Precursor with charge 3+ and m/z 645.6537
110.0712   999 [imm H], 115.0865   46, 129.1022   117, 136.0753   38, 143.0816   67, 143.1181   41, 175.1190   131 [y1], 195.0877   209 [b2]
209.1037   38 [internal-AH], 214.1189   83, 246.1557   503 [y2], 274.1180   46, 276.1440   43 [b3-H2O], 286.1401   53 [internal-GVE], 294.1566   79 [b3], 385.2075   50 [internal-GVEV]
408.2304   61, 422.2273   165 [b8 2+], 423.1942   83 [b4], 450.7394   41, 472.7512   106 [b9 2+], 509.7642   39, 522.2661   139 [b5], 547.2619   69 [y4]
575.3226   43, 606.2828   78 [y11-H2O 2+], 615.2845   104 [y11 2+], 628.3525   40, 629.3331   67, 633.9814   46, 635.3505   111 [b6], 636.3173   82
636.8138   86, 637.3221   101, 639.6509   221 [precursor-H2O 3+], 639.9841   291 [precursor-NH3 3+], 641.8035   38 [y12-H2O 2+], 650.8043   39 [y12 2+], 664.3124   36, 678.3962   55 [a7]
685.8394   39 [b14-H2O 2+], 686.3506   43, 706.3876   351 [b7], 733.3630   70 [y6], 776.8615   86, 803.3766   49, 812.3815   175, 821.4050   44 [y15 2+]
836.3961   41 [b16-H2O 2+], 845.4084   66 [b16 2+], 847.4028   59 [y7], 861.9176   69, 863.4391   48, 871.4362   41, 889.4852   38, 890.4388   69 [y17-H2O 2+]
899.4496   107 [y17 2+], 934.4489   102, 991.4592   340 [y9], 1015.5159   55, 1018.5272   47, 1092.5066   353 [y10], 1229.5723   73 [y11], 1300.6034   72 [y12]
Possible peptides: {"HGVEVIAHTGSNSVWDAR": "99%"}
Modifications: none | Error: -0.1 ppm | Backbone bonds with an ion: 14 of 17 | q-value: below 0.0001 | Species: Akkermansia muciniphila | Precursor neutral mass: 1933.939 Da

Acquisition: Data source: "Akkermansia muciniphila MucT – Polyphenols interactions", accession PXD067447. Sample origin: Akkermansia muciniphila ATCC BAA-835. Digested with trypsin. Setup: Orbitrap Exploris 480, HCD.